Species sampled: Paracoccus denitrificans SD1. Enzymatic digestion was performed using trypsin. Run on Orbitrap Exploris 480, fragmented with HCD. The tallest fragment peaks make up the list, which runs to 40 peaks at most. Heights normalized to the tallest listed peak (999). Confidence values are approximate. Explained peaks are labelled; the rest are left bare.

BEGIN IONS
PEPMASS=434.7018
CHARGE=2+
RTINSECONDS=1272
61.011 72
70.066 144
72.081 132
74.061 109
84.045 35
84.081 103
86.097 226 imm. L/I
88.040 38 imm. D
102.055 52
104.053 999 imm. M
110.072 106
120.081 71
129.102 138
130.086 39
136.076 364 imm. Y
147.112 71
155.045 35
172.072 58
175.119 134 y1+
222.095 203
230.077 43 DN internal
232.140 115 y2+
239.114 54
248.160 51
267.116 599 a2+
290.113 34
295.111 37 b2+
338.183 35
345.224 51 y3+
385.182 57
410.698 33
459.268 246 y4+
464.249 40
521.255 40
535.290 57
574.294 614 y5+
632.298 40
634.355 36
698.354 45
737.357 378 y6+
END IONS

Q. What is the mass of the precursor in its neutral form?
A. 867.389 Da, from (m/z − 1.00728) × 2.

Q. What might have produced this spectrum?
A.
- MYDNIGR - 99%

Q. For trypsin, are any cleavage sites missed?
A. Count: 0.

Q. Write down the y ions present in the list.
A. y1, y2, y3, y4, y5 and y6.

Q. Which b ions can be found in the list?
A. b2.

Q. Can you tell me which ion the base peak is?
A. m/z 104.053, ion imm. M, the immonium ion of methionine.